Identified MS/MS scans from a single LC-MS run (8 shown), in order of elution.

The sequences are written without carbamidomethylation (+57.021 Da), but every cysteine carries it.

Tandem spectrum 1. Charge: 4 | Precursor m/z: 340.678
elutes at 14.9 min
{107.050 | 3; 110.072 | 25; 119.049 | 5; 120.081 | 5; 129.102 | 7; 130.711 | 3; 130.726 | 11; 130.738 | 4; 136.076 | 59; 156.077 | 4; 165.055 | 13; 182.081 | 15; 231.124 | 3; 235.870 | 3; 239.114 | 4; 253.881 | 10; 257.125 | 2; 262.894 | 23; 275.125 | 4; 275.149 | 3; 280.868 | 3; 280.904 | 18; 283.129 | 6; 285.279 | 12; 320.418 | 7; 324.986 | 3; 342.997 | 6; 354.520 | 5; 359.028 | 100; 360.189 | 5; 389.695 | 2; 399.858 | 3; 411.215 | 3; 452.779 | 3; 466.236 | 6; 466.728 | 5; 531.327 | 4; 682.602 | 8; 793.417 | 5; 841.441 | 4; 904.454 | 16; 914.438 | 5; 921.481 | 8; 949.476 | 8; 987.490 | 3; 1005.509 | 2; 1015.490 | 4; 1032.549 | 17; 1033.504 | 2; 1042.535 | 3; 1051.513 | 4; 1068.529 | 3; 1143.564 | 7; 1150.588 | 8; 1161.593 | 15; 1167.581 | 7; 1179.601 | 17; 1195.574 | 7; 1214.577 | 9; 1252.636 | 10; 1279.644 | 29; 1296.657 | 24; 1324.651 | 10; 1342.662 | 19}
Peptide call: KQFDRKHHTY
Assignment confidence: probable, 90%
Runners-up: none
Modifications: none
Elemental formula: C61H90N20O16
Explained intensity: 21%
Source protein: Melanoma-associated antigen F1 (MAGEF1, Q9HAY2)
Location: 134-143
Observed mass: 1358.683 Da
Order not shown by the fragments: K1-D4, R5-H8
Identified fragments:
y1	182.081
y2	283.129
y6	841.441
y9-NH3	1214.577
b2-H2O^2	120.081
b9-NH3	1161.593
imm(H)	110.072
imm(Y)	136.076

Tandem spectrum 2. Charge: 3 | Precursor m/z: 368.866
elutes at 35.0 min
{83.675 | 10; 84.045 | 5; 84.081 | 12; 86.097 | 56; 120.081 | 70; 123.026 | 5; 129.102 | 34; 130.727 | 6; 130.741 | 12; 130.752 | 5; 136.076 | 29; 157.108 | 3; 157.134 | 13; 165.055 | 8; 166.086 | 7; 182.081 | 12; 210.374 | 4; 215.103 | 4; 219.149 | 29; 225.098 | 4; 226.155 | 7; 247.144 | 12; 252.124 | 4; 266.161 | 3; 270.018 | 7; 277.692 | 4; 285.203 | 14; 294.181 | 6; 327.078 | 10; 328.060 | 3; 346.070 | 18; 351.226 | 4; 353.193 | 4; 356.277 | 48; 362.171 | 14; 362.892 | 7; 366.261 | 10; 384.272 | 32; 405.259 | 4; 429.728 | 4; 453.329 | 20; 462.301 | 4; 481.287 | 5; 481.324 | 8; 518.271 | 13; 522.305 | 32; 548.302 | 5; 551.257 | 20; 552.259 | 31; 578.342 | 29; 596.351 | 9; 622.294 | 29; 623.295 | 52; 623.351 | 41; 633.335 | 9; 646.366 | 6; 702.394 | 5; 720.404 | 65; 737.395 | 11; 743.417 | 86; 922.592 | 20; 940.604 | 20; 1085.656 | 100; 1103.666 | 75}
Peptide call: FVDPKSHKF
Assignment confidence: confident, 99%
Runners-up: none
Modifications: none
Elemental formula: C53H77N13O13
Explained intensity: 21%
Source protein: Vang-like protein 2 (VANGL2, Q9ULK5)
Location: 503-511
Observed mass: 1103.576 Da
Order not shown by the fragments: F1-V2, S6-H7
Identified fragments:
y1	166.086
y2	294.181
y4	518.271
y5	646.366
y6	743.417
y7^2	429.728
b2	247.144
b3	362.171
a2	219.149
imm(K-NH3)	84.081
imm(F)	120.081

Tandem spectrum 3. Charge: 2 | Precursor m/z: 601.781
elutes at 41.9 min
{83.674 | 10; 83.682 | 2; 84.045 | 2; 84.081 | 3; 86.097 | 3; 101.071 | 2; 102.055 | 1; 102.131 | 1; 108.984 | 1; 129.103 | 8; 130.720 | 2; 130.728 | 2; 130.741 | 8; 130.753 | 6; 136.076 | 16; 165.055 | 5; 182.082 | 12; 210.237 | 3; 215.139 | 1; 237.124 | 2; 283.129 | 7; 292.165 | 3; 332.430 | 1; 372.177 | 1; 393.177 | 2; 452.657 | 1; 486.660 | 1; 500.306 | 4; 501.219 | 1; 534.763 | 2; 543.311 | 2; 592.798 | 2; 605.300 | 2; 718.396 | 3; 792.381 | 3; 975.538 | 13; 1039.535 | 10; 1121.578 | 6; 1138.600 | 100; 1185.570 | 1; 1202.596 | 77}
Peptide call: YKEELEQTY
Assignment confidence: probable, 90%
Runners-up: none
Modifications: none
Elemental formula: C54H79N11O20
Explained intensity: 16%
Source protein: Lamin-B1 (LMNB1, P20700)
Location: 260-268
Observed mass: 1201.547 Da
Order not shown by the fragments: Y1-K2, E3-E6
Identified fragments:
y1	182.082
y2	283.129
b2	292.165
b6	792.381
y3-H2O	393.177
imm(E-H2O)	84.045
imm(K-NH3)	84.081
imm(L/I)	86.097
imm(Q)	101.071
imm(E)	102.055
imm(Y)	136.076

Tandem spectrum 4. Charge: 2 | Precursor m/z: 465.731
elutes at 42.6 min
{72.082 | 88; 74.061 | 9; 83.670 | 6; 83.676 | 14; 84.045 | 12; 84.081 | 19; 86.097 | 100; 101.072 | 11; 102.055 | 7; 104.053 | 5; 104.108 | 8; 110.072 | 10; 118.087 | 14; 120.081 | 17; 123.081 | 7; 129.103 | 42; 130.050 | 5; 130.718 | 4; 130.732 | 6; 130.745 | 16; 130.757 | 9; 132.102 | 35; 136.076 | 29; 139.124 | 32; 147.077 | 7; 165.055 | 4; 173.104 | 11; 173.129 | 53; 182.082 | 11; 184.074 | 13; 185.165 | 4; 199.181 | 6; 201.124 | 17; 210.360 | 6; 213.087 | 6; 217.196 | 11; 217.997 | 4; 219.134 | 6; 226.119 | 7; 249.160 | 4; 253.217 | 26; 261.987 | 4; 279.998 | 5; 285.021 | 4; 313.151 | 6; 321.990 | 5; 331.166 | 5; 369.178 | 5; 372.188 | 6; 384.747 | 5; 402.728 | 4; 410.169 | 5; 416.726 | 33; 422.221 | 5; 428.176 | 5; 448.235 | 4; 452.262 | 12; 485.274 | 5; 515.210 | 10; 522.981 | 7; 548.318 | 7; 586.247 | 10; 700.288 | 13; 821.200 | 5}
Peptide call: DPSQSANVL
Assignment confidence: confident, 99%
Runners-up: none
Modifications: none
Elemental formula: C38H63N11O16
Explained intensity: 36%
Source protein: Immunoglobulin G-binding protein A (spa, P38507)
Location: 71-79
Observed mass: 929.447 Da
Order not shown by the fragments: D1-P2, S3-Q4
Identified fragments:
y1	132.102
b2	213.087
b4	428.176
b5	515.210
b6	586.247
b7	700.288
y5-H2O	485.274
b4-H2O	410.169
int. PSQ	313.151
int. SANV	372.188
imm(V)	72.082
imm(Q-NH3)	84.045
imm(L/I)	86.097
imm(Q)	101.072

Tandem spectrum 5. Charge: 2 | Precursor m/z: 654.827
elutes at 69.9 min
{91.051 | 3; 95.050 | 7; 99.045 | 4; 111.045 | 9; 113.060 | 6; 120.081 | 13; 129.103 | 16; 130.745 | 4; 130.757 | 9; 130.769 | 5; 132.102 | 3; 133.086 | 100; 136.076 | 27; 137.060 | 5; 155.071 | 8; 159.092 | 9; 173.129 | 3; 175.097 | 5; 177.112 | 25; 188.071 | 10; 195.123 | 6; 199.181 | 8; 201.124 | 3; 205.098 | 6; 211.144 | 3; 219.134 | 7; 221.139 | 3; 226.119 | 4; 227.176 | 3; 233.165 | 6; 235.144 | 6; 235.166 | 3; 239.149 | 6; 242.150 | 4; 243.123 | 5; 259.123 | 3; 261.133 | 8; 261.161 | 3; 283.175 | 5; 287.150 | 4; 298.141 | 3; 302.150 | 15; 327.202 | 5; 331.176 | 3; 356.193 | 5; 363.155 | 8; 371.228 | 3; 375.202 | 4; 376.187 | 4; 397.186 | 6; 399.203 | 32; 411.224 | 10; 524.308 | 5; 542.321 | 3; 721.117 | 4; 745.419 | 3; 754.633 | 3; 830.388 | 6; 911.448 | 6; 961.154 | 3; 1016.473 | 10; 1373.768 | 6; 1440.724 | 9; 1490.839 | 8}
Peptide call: LQNPQPMTPPW
Assignment confidence: probable, 90%
Runners-up: none
Modifications: none
Elemental formula: C60H89N15O16S
Explained intensity: 13%
Source protein: PAT complex subunit Asterix (WDR83OS, Q9Y284)
Location: 96-106
Observed mass: 1307.639 Da
Order not shown by the fragments: L1-Q2, P4-T8
Identified fragments:
y1	205.098
y2	302.150
y3	399.203
b2	242.150
b3	356.193
imm(W)	159.092

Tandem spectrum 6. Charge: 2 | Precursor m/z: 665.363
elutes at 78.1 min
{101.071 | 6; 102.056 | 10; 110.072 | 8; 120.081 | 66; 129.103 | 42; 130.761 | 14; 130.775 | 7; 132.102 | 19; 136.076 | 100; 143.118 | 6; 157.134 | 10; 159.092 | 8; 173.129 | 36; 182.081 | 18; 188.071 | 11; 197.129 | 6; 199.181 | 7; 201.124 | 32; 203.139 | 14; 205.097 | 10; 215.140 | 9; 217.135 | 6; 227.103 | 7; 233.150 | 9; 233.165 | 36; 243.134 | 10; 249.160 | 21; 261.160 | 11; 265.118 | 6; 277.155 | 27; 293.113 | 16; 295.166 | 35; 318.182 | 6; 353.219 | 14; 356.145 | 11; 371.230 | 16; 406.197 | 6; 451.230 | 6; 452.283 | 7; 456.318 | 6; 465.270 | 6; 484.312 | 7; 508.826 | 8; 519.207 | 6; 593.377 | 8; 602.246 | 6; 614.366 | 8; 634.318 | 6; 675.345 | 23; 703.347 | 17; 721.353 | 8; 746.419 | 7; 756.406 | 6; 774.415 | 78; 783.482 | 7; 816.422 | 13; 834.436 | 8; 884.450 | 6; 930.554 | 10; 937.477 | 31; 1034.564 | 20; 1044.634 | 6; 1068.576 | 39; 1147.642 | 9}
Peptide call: FPQTIEPAKLW
Assignment confidence: probable, 90%
Runners-up: none
Modifications: none
Elemental formula: C65H96N14O16
Explained intensity: 16%
Source protein: Versican core protein (VCAN, P13611)
Location: 2088-2098
Observed mass: 1328.711 Da
Order not shown by the fragments: F1-E6, P7-A8
Identified fragments:
y1	205.097
y2	318.182
y5	614.366
b8	884.450
y9-NH3	1068.576
a2	217.135
imm(Q)	101.071
imm(E)	102.056
imm(F)	120.081
imm(W)	159.092

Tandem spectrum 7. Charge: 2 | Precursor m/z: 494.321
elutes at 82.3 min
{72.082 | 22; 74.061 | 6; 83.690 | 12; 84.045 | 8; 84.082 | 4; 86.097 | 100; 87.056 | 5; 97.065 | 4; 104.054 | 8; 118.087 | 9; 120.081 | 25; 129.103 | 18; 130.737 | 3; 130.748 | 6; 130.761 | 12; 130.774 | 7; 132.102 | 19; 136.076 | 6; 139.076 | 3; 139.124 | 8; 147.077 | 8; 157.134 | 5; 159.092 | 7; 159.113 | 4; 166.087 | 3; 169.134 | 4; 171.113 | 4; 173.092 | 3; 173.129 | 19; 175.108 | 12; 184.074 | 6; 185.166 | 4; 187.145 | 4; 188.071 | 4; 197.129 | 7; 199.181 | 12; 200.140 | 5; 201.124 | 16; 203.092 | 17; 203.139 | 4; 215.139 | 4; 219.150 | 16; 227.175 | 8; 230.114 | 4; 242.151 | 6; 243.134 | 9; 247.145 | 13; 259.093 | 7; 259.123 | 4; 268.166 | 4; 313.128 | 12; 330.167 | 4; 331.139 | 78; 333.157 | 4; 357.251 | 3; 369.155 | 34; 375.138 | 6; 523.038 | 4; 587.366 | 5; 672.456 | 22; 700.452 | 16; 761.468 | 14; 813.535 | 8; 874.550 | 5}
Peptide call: ILGRFIIGV
Assignment confidence: confident, 99%
Runners-up: none
Modifications: none
Elemental formula: C48H82N12O10
Explained intensity: 36%
Source protein: Solute carrier family 2, facilitated glucose transporter member 1 (SLC2A1, P11166)
Location: 123-131
Observed mass: 986.627 Da
Order not shown by the fragments: G3-F5
Identified fragments:
y1	118.087
y2	175.108
y7	761.468
y8	874.550
b2	227.175
b5	587.366
b6	700.452
b7	813.535
a2	199.181
a6	672.456
imm(V)	72.082
imm(L/I)	86.097
imm(F)	120.081

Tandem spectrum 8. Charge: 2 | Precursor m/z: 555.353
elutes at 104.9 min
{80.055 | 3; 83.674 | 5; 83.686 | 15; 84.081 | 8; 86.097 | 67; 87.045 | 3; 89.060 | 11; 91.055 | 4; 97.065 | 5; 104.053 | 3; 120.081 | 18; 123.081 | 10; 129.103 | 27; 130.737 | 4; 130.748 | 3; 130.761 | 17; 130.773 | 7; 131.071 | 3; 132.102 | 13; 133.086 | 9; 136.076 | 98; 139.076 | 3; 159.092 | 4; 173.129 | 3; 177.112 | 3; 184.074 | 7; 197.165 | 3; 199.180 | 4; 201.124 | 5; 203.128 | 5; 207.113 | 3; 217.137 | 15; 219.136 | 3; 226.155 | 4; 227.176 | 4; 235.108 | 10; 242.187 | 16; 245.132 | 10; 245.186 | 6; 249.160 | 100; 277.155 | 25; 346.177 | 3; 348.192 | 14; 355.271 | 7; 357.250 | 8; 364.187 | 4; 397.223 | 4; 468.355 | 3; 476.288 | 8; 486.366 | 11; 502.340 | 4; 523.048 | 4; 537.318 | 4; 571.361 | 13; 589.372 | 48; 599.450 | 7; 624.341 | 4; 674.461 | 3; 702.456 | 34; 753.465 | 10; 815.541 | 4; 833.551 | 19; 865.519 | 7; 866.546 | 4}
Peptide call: YLSFIKILL
Assignment confidence: confident, 99%
Runners-up: none
Modifications: none
Elemental formula: C57H92N10O12
Explained intensity: 60%
Observed mass: 1108.691 Da
Order not shown by the fragments: Y1-L2, K6-I7
Identified fragments:
y1	132.102
y2	245.186
y4	486.366
y5	599.450
y7	833.551
b2	277.155
b3	364.187
b5	624.341
b7	865.519
y2-H2O	227.176
y4-H2O	468.355
y7-H2O	815.541
b3-H2O	346.177
a2	249.160
int. LS-CO	173.129
int. LS	201.124
int. SF-CO	207.113
int. SF	235.108
int. IK	242.187
int. LSF	348.192
int. IKI	355.271
int. SFIK	476.288
int. FIKI	502.340
imm(K-NH3)	84.081
imm(L/I)	86.097
imm(F)	120.081
imm(Y)	136.076

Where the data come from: The sample was taken from Homo sapiens. Sample preparation did not include digestion with a protease. The mass spectrometer was Q Exactive HF.